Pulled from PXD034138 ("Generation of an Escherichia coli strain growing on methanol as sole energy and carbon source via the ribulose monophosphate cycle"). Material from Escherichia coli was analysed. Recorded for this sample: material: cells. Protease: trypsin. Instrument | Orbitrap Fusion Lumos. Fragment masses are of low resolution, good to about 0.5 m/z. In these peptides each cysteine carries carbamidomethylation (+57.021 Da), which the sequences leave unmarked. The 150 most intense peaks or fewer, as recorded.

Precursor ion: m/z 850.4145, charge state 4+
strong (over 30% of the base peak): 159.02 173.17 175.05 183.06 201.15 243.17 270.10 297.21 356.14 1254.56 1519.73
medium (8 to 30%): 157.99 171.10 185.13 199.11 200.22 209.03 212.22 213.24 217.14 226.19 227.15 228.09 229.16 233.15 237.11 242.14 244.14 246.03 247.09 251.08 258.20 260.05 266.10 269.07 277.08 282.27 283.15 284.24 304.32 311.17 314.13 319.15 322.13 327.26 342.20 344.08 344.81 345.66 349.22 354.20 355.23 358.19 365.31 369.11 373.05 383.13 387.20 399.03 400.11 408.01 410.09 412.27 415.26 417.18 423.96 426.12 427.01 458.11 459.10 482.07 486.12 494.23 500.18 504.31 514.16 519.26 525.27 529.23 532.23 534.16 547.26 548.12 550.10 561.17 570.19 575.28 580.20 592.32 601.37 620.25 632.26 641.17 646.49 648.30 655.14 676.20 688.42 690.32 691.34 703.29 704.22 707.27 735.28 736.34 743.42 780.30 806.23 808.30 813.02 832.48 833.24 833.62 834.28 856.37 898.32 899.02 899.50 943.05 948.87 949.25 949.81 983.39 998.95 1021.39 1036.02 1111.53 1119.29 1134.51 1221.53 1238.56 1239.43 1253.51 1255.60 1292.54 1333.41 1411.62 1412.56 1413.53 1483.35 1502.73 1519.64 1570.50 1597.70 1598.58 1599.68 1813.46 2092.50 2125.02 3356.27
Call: AVTGTMLVAAMKEDGVNIWGDGSTYKGNDIER (high, 90%)
PTMs: none
Formula: C145H232N40O50S2
Calculated mass: 3397.6282 Da
Precursor mass error: +0.2 ppm
Bond coverage: 9 of 31
Protein match: Argininosuccinate synthase (argG, Q8X9M0)
Organism: Escherichia coli
Stretches of unproven order: A1-V2, T3-M6, L7-I18, G20-D21, G22-K26, G27-N28, I30-E31
What each peak is: 175.05: y1 | 159.02: immonium W | 1597.70: y14 | 1411.62: y13 | 417.18: y3 | 703.29: y6 | 532.23: y4 | 1412.56: y13 13C | 171.10: b2 | 1598.58: y14 13C | 311.17: b4-18 | 620.25: y11(2+) | 1221.53: y11-18 | 412.27: b5-18 | 704.22: y6 13C | 561.17: b6